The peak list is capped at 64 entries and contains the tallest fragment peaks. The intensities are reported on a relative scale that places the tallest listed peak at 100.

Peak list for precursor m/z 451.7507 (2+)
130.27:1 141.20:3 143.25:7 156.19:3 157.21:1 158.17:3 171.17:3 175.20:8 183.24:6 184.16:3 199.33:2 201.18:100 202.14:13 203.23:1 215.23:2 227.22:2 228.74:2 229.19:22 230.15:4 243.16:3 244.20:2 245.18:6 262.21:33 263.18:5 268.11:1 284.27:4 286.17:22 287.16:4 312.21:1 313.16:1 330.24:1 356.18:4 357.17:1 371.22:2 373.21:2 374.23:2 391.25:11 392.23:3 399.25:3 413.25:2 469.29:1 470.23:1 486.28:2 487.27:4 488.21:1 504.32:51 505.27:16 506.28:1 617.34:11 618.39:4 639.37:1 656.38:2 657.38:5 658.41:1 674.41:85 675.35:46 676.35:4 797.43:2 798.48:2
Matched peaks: 175.20 y1 +R, 262.21 y2 +S, 391.25 y3 +E, 504.32 y4 +L, 617.34 y5 +I, 674.41 y6 +G, 229.19 b2 +DL, 286.17 b3 +G, 399.25 b4 +I, 158.17 y1-NH3, 245.18 y2-NH3, 374.23 y3-NH3, 487.27 y4-NH3, 656.38 y6-H2O, 657.38 y6-NH3, 201.18 a2, 392.23 y3 iso1, 488.21 y4-NH3 iso1, 505.27 y4 iso1, 618.39 y5 iso1, 658.41 y6-NH3 iso1, 675.35 y6 iso1
Peptide call: DLGILESR [confident]
Modified residues: none
Calculated mass: 901.4869 Da
Intensity explained: 82%
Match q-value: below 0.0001
Protein match: Oxygen-dependent coproporphyrinogen-III oxidase (hemF, Q116P7)
Protein's organism: Trichodesmium erythraeum
Neutral mass: 901.487 Da
Order not fixed by the main ion series: D1-L2

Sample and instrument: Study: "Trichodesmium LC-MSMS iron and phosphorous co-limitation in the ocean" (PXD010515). Species sampled: Trichodesmium erythraeum IMS101. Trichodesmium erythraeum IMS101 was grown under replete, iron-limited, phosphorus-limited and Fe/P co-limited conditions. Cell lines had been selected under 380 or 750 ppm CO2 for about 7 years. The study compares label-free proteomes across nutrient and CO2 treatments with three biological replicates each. The sample: strain: IMS101. Digestion enzyme: trypsin. Analysis was carried out on Orbitrap Fusion. The fragment scans are low resolution (about ±0.5 m/z).